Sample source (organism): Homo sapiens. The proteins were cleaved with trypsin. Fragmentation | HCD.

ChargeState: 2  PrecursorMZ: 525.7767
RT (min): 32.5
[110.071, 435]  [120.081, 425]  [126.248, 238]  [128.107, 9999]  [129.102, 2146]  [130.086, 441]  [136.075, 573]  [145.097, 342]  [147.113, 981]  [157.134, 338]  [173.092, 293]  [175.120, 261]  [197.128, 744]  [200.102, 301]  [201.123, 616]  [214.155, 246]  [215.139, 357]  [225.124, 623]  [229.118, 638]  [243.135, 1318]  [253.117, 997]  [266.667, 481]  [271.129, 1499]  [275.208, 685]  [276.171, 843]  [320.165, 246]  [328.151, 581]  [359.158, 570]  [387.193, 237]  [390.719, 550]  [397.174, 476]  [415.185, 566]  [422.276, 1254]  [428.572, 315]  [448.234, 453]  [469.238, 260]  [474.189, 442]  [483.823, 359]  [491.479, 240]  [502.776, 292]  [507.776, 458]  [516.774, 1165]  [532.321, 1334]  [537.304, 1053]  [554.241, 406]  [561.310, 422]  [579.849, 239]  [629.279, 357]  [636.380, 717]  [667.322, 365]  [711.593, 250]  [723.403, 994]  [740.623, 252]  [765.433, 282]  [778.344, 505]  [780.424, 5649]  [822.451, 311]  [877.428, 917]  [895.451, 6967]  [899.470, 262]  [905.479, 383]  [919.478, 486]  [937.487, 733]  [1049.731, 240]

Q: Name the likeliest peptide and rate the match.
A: [Acetyl]-LDGSVDFKK
Conf.: confident, 99%

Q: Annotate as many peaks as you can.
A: 128.11 a1 | 895.45 y8 | 780.42 y7 | 129.10 y1-H2O | 271.13 b2 | 243.14 a2 | 422.28 y3 | 516.77 precursor-H2O 2+ | 537.30 y4 | 253.12 b2-H2O | 723.40 y6 | 147.11 y1 | 877.43 y8-H2O | 276.17 internal FK | 636.38 y5 | 275.21 y2 | 328.15 b3 | 359.16 internal DGSV | 415.19 b4 | 390.72 y7 2+ | 397.17 b4-H2O | 448.23 y8 2+ | 130.09 y1-NH3 | 120.08 immonium F | 629.28 b6

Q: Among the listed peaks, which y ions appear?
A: y1, y2, y3, y4, y5, y6, y7 and y8.

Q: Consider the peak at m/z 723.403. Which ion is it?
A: m/z: 723.403 | Ion: y6 | Description: the last 6 residues (SVDFKK), charge 1+

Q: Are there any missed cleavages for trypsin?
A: Number missed: 1, directly after K8.

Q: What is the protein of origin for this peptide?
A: Fibrinogen gamma chain (FGG, P02679), residues 224 to 232.